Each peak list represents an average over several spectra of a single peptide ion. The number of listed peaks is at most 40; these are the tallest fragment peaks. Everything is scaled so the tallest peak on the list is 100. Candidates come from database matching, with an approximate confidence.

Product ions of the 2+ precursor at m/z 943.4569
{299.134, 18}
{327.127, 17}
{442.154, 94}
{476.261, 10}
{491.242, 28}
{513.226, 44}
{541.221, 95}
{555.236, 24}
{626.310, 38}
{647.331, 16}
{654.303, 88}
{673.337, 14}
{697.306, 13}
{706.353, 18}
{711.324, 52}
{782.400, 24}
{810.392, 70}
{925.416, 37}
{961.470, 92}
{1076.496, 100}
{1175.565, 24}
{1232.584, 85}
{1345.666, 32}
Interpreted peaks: 476.261 = y4, 706.353 = y6, 961.470 = y9, 1076.496 = y10, 1175.565 = y11, 1232.584 = y12, 1345.666 = y13, 673.337 = y13++, 327.127 = b2, 442.154 = b3, 541.221 = b4, 654.303 = b5, 711.324 = b6, 810.392 = b7, 925.416 = b8, 299.134 = a2, 513.226 = a4, 626.310 = a5, 782.400 = a7, 491.242 = int(YDVL)
Top candidate: YYDVLGVDPSATESEIK - 0.99
Modified residues: none; Chemical formula: C84H128N18O31; Theoretical neutral mass: 1884.8993 Da; Cleavages seen: 9 of 16

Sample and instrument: The sample originates from Zea mays. These are CID spectra.